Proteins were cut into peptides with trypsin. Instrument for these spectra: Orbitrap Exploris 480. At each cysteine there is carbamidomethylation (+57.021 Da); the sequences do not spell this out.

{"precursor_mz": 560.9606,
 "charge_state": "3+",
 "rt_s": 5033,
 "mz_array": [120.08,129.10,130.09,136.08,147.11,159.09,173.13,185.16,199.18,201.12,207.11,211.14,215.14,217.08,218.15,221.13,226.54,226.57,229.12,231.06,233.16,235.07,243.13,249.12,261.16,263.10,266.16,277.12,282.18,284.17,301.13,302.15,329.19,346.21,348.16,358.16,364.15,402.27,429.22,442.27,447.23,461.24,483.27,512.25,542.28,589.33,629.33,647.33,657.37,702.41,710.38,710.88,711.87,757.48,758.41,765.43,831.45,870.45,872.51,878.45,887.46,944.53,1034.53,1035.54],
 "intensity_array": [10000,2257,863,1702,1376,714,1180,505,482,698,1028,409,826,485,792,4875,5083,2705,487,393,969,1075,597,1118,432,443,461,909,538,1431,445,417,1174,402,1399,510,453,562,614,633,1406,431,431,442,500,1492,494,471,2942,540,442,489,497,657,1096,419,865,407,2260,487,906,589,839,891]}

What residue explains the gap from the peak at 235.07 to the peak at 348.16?
The two peaks differ by 113.09; this matches leucine or isoleucine (L/I), residue mass 113.08.

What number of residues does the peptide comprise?
14 residues in total.

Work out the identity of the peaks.
- 120.08: imm F
- 657.37: y5
- 129.10: y1-H2O
- 136.08: imm Y
- 284.17: y2
- 447.23: b4
- 348.16: b3
- 147.11: y1
- 329.19: y5++
- 758.41: y6
- 235.07: b2
- 887.46: y7
- 1035.54: y8 13C
- 130.09: y1-NH3
- 1034.53: y8
- 429.22: b4-H2O
- 629.33: b6-H2O
- 647.33: b6
- 266.16: y2-H2O
- 870.45: y7-NH3

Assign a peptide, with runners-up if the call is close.
M(+15.99)SLVSIFETPLYHK
Confidence in the match: 99%
Alternative assignments: nothing close